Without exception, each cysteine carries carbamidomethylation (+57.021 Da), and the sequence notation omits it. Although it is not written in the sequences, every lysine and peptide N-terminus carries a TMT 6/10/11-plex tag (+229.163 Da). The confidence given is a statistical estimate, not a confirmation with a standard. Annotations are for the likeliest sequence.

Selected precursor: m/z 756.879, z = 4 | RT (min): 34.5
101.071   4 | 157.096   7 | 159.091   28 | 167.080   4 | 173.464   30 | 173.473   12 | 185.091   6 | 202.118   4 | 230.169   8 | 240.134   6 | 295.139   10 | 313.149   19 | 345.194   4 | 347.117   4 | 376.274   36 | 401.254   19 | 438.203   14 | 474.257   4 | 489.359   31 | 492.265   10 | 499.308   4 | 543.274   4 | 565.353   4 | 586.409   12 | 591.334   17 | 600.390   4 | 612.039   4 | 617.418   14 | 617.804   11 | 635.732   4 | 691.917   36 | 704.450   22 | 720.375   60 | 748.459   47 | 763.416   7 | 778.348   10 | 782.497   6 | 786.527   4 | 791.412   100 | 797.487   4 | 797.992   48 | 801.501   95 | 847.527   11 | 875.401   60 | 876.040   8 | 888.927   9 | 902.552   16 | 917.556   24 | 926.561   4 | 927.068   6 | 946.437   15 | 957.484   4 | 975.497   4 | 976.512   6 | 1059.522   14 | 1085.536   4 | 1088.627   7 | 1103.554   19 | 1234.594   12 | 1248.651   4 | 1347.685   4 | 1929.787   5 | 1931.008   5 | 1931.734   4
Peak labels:
101.071 → immonium Q
157.096 → int. PS-CO
159.091 → immonium W
167.080 → int. PS-H2O
185.091 → int. PS
230.169 → intact tag
295.139 → int. PSQ-H2O
313.149 → int. PSQ
345.194 → b1
347.117 → int. WC
376.274 → y1
401.254 → y5(2+)
474.257 → b2-H2O
489.359 → y2
492.265 → b2
591.334 → b3
600.390 → y3-NH3
617.418 → y3
704.450 → y4
720.375 → b4
763.416 → a5
791.412 → b5
801.501 → y5
902.552 → y6
957.484 → b7-H2O
975.497 → b7
1085.536 → b8-H2O
1088.627 → y7
1103.554 → b8
1234.594 → b9
1248.651 → y8
1347.685 → b10
What it could be: {"DFVEAPSQMLENWCWTPSQLK": "99%"}
Elemental formula: C131[13C]8H208N30[15N]2O39S2
Calculated mass: 3023.4927 Da
Explained intensity: 57%
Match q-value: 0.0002
Protein's organism: Chaetomium thermophilum

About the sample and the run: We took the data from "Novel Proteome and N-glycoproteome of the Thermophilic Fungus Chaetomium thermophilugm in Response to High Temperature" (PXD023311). Source species: Thermochaetoides thermophila. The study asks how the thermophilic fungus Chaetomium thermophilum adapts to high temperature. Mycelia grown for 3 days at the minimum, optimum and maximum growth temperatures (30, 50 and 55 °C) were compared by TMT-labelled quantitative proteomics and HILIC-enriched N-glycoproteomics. Sample conditions: strain: CGMCC 3.17990; material: mycelium; medium: CCM medium; time: 3 days growth; temperature: 30, 50 and 55 °C mixed in one TMT set; fraction: 10. Proteins were subjected to digestion with trypsin. Fragmentation: HCD; instrument: Q Exactive Plus.